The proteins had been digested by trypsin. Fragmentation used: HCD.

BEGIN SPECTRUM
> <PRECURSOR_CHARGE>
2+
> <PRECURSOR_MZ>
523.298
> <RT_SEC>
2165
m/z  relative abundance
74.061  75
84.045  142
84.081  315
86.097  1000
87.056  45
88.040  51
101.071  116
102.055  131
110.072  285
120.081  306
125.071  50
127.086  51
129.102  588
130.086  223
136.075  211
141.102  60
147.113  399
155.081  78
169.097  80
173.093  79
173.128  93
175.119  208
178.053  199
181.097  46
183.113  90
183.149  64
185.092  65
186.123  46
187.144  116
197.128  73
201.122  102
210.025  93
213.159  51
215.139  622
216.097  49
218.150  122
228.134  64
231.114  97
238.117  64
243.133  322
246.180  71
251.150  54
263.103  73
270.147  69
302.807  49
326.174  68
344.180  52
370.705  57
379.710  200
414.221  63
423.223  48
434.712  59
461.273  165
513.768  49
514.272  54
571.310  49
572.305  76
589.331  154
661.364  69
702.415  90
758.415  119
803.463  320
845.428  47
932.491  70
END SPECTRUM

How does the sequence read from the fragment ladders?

Precursor neutral mass is 1044.581 Da (m/z 523.298, charge state 2+).

y series read C-terminus first; origin at water plus a proton (19.018):
y1 147.113: +128.095 = K
y2 246.180: +99.067 = V
y4 461.273: +215.093 = a gap (could be N + T, or Q + S, in either order)
y5 589.331: +128.058 = Q
y6 702.415: +113.084 = L/I
y7 803.463: +101.048 = T
y8 932.491: +129.028 = E
From the final y ion to the full peptide (MH+): 113.10 = L/I

b series, read from the N-terminus, beginning at a proton (1.007):
b2 243.133: +242.126 = a gap (could be E + L/I, or K + N, in either order)
b3 344.180: +101.047 = T

Reading, N- to C-terminus: LETLQ[gap 215.093]VK (unresolved stretches are given as masses). L stands for leucine or isoleucine, which have the same mass.

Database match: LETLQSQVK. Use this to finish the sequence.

215.093 Da is SQ, whose residues add up to 215.091.
Whole peptide: calculated 1044.582 Da, measured 1044.581.

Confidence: high
Peak annotations: 74.061 (immonium T), 84.045 (immonium E-H2O), 84.081 (immonium K-NH3), 86.097 (immonium L/I), 101.071 (immonium Q), 102.055 (immonium E), 129.102 (y(1)-H2O), 130.086 (y(1)-NH3), 147.113 (y(1)), 215.139 (a(2)), 216.097 (internal QS), 228.134 (internal QV), 243.133 (b(2)), 246.180 (y(2)), 326.174 (b(3)-H2O), 344.180 (b(3)), 461.273 (y(4)), 572.305 (y(5)-NH3), 589.331 (y(5)), 702.415 (y(6)), 803.463 (y(7)), 932.491 (y(8))